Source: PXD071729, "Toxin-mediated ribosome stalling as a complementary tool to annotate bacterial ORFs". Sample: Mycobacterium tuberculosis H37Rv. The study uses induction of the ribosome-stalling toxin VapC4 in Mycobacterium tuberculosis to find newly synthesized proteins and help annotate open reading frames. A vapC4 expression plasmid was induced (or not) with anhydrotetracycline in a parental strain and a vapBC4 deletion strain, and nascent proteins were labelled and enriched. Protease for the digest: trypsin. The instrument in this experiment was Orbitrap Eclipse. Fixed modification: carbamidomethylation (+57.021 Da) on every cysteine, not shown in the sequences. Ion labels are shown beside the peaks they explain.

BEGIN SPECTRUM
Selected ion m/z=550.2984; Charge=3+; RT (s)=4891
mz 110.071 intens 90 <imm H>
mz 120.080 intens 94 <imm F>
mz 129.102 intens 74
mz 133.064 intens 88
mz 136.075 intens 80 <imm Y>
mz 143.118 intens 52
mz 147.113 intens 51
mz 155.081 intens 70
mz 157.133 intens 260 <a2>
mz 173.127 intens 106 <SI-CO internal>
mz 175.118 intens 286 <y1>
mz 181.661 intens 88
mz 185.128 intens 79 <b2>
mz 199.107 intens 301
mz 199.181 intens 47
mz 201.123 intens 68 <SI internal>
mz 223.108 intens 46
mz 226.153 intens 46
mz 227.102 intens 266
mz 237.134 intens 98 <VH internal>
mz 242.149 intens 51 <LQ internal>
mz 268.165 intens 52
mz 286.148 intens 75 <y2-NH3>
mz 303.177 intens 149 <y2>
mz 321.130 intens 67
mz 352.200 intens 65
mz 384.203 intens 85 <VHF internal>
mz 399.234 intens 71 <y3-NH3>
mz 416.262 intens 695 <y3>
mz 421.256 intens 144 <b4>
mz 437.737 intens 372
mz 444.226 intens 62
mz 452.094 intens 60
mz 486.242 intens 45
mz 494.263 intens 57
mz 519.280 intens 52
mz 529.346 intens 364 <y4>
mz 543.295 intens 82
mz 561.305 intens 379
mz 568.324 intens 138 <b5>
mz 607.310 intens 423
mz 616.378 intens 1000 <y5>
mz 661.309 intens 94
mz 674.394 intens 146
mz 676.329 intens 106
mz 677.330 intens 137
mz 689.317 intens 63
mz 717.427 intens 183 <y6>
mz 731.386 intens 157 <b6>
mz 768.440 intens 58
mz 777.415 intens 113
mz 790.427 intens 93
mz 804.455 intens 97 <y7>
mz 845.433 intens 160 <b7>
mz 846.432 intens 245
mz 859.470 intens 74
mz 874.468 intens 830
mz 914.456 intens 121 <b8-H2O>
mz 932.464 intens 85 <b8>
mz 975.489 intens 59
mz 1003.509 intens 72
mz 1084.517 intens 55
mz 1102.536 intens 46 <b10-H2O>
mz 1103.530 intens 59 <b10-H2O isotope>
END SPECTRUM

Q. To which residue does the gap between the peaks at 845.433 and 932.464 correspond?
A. Peak-to-peak difference 87.031; matches serine (S), residue mass 87.032.

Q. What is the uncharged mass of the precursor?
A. 1647.873 Da, obtained as 3 × (m/z − 1.00728).

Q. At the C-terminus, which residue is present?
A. Arginine (R)

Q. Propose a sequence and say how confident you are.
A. AIVHFYNSTSILQR
Reliability: secure
Close rivals: none

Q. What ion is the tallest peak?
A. The m/z 616.378 peak is y5, meaning the last 5 residues (SILQR), charge 1+.